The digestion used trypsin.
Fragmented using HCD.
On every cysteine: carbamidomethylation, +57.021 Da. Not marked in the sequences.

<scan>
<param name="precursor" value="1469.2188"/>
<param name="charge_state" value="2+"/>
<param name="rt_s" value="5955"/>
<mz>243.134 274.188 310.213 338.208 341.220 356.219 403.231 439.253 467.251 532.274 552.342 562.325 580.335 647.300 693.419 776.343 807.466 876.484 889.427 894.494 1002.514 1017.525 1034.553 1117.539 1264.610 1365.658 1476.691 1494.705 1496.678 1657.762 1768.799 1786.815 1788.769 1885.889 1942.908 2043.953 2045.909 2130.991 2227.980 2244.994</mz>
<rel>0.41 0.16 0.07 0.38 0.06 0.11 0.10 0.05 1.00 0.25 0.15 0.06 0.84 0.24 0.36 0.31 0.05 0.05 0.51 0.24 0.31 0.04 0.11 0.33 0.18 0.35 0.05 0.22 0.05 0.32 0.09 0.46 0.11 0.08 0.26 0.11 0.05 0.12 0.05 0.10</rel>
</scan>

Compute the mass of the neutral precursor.
2936.423 Da, from (m/z − 1.00728) × 2.

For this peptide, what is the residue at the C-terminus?
R = arginine.

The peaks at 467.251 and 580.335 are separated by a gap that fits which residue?
Gap of 113.084 observed, consistent with residue mass 113.084 for leucine or isoleucine (L/I).

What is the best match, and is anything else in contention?
[Gln->pyro-Glu]-QILEILNSTGVEYETFDILEDEEVR (prob. 99%)

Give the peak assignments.
y(2) +VR = 274.19; y(3) +E = 403.23; y(4) +E = 532.27; y(5) +D = 647.30; y(6) +E = 776.34; y(7) +L = 889.43; y(8) +I = 1002.51; y(9) +D = 1117.54; y(10) +F = 1264.61; y(11) +T = 1365.66; y(12) +E = 1494.71; y(13) +Y = 1657.76; y(14) +E = 1786.82; y(15) +V = 1885.89; y(16) +G = 1942.91; y(17) +T = 2043.95; y(18) +S = 2130.99; b(3) +[Gln->pyro-Glu]-QIL = 338.21; b(4) +E = 467.25; b(5) +I = 580.34; b(6) +L = 693.42; b(7) +N = 807.47; b(8) +S = 894.49; y(12)-H2O = 1476.69; y(14)-H2O = 1768.80; y(19)-NH3 = 2227.98; b(5)-H2O = 562.33; b(8)-H2O = 876.48; b(10)-H2O = 1034.55; a(3) = 310.21; a(4) = 439.25; a(5) = 552.34; LE internal = 243.13; ILN internal = 341.22; ILE internal = 356.22

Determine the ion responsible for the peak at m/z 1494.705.
It is y(12) at m/z 1494.705: the last 12 residues (ETFDILEDEEVR), charge 1+.